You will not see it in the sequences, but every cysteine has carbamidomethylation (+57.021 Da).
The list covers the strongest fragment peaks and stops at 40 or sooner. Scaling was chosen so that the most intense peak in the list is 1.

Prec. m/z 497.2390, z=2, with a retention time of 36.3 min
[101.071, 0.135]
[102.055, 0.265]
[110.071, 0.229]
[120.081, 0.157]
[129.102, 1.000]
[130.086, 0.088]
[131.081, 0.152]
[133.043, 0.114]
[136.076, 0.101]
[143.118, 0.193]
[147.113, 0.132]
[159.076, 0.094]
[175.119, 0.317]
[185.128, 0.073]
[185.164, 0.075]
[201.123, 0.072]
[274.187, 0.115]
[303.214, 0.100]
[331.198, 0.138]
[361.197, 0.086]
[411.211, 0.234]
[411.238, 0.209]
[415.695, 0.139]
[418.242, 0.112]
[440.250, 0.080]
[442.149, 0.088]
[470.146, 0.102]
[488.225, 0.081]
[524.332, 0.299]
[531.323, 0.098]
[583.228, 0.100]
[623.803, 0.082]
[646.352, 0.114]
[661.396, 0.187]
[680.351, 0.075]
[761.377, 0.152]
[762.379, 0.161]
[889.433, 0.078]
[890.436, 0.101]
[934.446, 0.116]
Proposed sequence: GDCHLHVR
Probability correct: 99%
Modified residues: only the fixed ones; Molecular formula: C40H64N16O12S; Theoretical neutral mass: 992.4610 Da; Matched intensity: 31%; Cleavages seen: 6 of 7; Measured neutral mass: 992.463 Da; Order not fixed by the main ion series: G1-D2
Peak labels: y1 = 175.12, y2 = 274.19, y4 = 524.33, y5 = 661.40, y5++ = 331.20, y6++ = 411.21, b4 = 470.15, b5 = 583.23, a4 = 442.15, imm(H) = 110.07, imm(C(cam)) = 133.04

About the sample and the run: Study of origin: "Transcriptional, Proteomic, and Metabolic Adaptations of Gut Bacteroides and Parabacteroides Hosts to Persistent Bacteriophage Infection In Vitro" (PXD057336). Cleavage enzyme: trypsin. Which instrument and fragmentation? Orbitrap Exploris 480 and HCD.